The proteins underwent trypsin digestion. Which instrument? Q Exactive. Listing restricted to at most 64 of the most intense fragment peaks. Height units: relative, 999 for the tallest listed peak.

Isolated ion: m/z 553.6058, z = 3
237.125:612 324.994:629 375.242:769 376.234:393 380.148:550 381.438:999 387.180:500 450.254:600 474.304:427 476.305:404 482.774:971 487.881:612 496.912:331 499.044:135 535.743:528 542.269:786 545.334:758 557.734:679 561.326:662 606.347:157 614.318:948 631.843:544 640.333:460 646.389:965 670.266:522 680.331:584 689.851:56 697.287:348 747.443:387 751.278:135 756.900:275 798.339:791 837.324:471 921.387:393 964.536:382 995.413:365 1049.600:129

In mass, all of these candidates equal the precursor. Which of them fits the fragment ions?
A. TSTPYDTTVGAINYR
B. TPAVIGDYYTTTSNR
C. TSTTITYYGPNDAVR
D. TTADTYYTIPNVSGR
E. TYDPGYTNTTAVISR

E: TYDPGYTNTTAVISR. Matched b and y ions by option: 1 for A, 0 for B, 0 for C, 0 for D and 9 for E.

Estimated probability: 0.99
Peaks accounted for: 237.125 (a2), 375.242 (y3), 380.148 (b3), 474.304 (y4), 545.334 (y5), 640.333 (y12^2+), 646.389 (y6), 697.287 (b6), 747.443 (y7), 798.339 (b7), 995.413 (b9-H2O)